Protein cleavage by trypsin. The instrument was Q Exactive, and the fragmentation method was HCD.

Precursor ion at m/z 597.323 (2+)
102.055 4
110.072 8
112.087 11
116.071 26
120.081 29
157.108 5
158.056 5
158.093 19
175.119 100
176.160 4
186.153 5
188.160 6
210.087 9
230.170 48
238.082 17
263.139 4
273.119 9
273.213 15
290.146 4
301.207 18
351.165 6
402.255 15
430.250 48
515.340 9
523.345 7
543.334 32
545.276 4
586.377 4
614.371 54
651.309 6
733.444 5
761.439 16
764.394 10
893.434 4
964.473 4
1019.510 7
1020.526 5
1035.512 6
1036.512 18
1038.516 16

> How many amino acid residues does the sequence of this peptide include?
Length: 8 residues.

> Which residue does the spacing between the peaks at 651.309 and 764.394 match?
gap=113.085; residue=leucine or isoleucine (L/I); residue mass=113.084

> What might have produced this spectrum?
[TMT6plex]-AEIAFE[Methyl]DR (confidence 90%)

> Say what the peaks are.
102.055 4 imm(E)
110.072 8 unknown
112.087 11 imm(R-NH3)
116.071 26 unknown
120.081 29 imm(F)
157.108 5 y1-H2O
158.056 5 unknown
158.093 19 y1-NH3
175.119 100 y1
176.160 4 unknown
186.153 5 unknown
188.160 6 unknown
210.087 9 unknown
230.170 48 intact tag
238.082 17 unknown
263.139 4 unknown
273.119 9 y2-NH3
273.213 15 a1
290.146 4 y2
301.207 18 b1
351.165 6 unknown
402.255 15 a2
430.250 48 b2
515.340 9 a3
523.345 7 unknown
543.334 32 b3
545.276 4 unknown
586.377 4 a4
614.371 54 b4
651.309 6 y5
733.444 5 a5
761.439 16 b5
764.394 10 y6
893.434 4 y7
964.473 4 unknown
1019.510 7 unknown
1020.526 5 unknown
1035.512 6 unknown
1036.512 18 unknown
1038.516 16 unknown

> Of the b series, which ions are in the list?
b1, b2, b3, b4 and b5.

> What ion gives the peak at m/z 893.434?
That's y7 at m/z 893.434, in other words the last 7 residues (EIAFEDR), charge 1+.

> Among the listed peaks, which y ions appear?
y1, y2, y5, y6 and y7.

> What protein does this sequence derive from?
Filamin-C (Flnc, Q8VHX6), residues 2358 to 2365.